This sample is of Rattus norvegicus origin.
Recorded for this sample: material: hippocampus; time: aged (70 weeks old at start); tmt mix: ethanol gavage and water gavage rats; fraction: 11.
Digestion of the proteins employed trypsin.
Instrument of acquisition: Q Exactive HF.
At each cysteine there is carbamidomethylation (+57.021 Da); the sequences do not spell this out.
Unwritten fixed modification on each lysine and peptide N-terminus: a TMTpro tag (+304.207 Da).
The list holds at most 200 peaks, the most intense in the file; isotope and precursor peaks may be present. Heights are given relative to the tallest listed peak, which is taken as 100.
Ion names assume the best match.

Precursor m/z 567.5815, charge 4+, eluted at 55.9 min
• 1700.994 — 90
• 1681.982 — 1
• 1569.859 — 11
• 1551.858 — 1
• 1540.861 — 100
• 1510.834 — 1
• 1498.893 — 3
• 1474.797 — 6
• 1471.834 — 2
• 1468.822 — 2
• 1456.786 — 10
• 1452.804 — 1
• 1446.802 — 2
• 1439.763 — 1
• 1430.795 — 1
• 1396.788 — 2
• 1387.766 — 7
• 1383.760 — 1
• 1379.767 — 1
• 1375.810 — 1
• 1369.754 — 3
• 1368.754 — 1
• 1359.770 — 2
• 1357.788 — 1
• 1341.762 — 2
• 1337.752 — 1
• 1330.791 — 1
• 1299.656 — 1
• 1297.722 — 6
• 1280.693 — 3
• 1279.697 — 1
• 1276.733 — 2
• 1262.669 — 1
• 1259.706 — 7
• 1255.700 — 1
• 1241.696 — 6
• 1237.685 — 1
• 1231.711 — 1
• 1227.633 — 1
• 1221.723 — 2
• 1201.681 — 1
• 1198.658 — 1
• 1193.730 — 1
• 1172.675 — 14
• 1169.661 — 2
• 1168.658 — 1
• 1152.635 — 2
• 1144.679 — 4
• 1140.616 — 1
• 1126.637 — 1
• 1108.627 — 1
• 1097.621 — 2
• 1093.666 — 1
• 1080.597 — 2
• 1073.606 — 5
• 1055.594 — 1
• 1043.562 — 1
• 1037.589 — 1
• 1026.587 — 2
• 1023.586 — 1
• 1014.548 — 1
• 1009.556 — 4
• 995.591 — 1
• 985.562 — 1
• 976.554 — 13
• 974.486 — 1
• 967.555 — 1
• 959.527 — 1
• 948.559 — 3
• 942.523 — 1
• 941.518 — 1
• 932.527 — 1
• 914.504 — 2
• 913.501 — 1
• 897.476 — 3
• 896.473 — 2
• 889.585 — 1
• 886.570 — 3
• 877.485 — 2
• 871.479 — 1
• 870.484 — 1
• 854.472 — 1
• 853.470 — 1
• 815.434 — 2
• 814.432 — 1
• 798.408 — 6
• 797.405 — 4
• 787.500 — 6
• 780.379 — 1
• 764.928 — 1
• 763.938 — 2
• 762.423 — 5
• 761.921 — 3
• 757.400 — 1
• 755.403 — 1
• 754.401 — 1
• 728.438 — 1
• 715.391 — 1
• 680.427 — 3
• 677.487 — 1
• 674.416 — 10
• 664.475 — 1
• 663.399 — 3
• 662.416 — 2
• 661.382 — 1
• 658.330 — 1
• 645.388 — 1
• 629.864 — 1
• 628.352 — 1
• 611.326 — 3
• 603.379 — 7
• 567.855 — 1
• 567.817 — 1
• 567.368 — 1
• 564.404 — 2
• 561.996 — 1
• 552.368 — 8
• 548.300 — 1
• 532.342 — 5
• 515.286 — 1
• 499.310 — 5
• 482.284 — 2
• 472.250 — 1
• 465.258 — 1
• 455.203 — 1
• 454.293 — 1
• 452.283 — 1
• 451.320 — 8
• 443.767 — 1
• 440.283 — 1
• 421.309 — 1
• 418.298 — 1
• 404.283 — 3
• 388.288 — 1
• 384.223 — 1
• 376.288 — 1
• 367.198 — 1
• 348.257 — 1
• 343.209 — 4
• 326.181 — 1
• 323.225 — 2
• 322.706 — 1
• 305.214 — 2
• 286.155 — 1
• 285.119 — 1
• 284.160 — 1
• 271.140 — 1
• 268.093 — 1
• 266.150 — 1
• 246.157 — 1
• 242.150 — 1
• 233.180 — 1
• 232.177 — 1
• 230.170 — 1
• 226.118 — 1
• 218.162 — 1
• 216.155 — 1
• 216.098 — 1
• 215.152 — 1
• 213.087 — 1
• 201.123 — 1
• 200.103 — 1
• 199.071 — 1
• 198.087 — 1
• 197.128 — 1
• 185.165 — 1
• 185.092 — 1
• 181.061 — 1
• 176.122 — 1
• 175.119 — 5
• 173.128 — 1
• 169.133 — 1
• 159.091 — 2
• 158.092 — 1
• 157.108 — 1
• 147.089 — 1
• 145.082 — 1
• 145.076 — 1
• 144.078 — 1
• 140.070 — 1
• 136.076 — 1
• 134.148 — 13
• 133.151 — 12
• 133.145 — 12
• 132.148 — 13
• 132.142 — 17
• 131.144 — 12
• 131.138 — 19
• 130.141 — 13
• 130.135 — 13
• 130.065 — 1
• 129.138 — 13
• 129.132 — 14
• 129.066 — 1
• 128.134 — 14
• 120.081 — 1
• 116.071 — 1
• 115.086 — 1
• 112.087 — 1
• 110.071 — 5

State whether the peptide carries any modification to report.
No, none.

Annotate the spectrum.
y1: 451.320
y2: 552.368
y3: 680.427
b4: 877.485
b5: 976.554
b6: 1073.606
b7: 1172.675
b8: 1259.706
b9: 1387.766
b10: 1474.797
y3-H2O: 662.416
y3-NH3: 663.399
b5-NH3: 959.527
b6-H2O: 1055.594
b8-H2O: 1241.696
b9-H2O: 1369.754
b10-H2O: 1456.786
b11-H2O: 1569.859
a5: 948.559
a7: 1144.679
a8: 1231.711
a9: 1359.770
a10: 1446.802
int. PVS-H2O: 266.150
int. PVS: 284.160
immonium R-NH3: 112.087
immonium W: 159.091
intact tag: 305.214
tag reporter: 128.134
tag reporter: 129.132
tag reporter: 129.138
tag reporter: 130.135
tag reporter: 130.141
tag reporter: 131.138
tag reporter: 131.144
tag reporter: 132.142
tag reporter: 132.148
tag reporter: 133.145
tag reporter: 133.151
tag reporter: 134.148

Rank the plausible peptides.
RWETVPVSQSLQTK (0.99)

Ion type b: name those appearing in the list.
b4, b5, b6, b7, b8, b9 and b10.

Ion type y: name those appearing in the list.
y1, y2 and y3.

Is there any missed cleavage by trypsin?
Number missed: 1, directly after R1.

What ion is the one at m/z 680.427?
m/z 680.427 is assigned as y3, that is, the last 3 residues (QTK), charge 1+.